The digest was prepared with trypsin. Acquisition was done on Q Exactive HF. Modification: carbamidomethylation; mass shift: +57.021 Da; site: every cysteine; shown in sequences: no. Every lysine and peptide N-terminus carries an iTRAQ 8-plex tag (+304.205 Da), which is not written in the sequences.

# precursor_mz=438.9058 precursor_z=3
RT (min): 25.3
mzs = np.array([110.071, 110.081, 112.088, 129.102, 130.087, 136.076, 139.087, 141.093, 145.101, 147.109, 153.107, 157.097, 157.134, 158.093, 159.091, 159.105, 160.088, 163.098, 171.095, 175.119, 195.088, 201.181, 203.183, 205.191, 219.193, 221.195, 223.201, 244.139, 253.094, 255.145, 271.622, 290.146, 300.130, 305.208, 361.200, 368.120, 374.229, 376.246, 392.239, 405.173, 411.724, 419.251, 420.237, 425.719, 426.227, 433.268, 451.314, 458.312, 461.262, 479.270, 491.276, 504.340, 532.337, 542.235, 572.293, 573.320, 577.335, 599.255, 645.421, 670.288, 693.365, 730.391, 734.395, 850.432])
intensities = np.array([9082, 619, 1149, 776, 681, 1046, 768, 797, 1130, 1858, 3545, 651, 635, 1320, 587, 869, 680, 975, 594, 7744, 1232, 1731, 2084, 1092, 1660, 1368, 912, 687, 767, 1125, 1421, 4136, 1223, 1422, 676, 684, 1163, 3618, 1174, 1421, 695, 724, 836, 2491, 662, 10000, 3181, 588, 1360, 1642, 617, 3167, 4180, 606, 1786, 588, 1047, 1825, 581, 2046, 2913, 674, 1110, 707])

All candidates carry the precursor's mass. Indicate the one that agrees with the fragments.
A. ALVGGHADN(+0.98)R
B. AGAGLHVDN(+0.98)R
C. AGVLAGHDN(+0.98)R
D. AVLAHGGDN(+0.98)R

Best fit: C
Matched ions (b and y): 6 for A, 5 for B, 12 for C and 4 for D.

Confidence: 0.99
Assigned peaks:
- 175.12: y1
- 290.15: y2
- 405.17: y3
- 542.24: y4
- 271.62: y4++
- 599.26: y5
- 300.13: y5++
- 670.29: y6
- 376.25: b1
- 433.27: b2
- 532.34: b3
- 645.42: b4
- 158.09: y1-NH3
- 504.34: a3
- 129.10: GV-CO internal
- 157.10: GV internal
- 195.09: GH internal
- 253.09: HD internal
- 368.12: HDN(+0.98) internal
- 110.07: imm H
- 112.09: imm R-NH3